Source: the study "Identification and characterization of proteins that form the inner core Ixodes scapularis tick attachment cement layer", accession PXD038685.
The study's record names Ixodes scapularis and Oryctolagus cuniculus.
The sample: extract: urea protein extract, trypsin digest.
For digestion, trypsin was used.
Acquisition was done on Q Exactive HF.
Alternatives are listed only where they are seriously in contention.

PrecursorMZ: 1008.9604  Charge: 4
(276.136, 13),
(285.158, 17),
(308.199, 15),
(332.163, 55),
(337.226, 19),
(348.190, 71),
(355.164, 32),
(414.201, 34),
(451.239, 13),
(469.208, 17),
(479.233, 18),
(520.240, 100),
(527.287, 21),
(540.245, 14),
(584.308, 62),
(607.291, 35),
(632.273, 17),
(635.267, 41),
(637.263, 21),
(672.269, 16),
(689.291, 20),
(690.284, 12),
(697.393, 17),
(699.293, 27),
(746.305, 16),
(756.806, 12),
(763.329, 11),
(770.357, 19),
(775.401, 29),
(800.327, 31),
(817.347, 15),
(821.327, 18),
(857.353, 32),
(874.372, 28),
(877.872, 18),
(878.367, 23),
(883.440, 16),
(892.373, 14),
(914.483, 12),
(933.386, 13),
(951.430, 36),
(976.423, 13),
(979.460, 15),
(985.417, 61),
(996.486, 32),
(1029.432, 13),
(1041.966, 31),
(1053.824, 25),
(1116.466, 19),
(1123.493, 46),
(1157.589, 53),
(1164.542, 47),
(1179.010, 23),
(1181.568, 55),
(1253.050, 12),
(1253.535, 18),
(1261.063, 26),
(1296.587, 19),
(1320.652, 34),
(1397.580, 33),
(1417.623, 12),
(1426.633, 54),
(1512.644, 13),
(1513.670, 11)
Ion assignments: y4 348.190 | y6 +GD 520.240 | y7 +N[Deamidated] 635.267 | y8 +Q 763.329 | y9 +E 892.373 | y10 +H 1029.432 | y11 +S 1116.466 | y12 +H 1253.535 | y14 +GS 1397.580 | y14^2 699.293 | y15^2 +D 756.806 | y16^2 +E 821.327 | y17^2 +L 877.872 | y19^2 +SQ 985.417 | y20^2 +L 1041.966 | y21^2 +Y 1123.493 | y23^2 +FQ 1261.063 | y24^2 +A 1296.587 | y26^2 +PY 1426.633 | y26^3 951.430 | y29^3 +PPI 1053.824 | b6 540.245 | b8 +NY 817.347 | b9 +G 874.372 | b12 +PPI 1181.568 | y8-17 746.305 | y14-18^2 690.284 | y18-17^2 933.386 | y19-18^2 976.423 | y22-17^2 1179.010 | y26-18^2 1417.623 | b7-17 637.263 | b8-17 800.327 | b9-17 857.353 | b12-17 1164.542 | int FQ 276.136 | int PPI 308.199 | int PYA 332.163 | int PQE 355.164 | int PQEN 469.208 | int PYAF 479.233 | int PYAFQ 607.291 | int PQENY 632.273 | int PQENYG 689.291 | int PYAFQY 770.357 | y17^2+i 878.367
Peptide call: GGAPQENYGPPIPYAFQYLSQLEDGSHSHEQN[Deamidated]GDGSGK (almost certain, 99%)
Modifications: deamidation on N32 | Molecular formula: C175H250N48O63 | Bonds covered: 21 of 37 | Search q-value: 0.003 | From protein: Cuticular protein, putative (8026846, B7PA48) | Position in protein: 19-56 | Protein's organism: Ixodes scapularis | Order taken from the database: G1-E6, N7-Y8, P10-I12, P13-Y14, F16-Q17, S20-Q21, G25-S26, G33-D34, G35-K38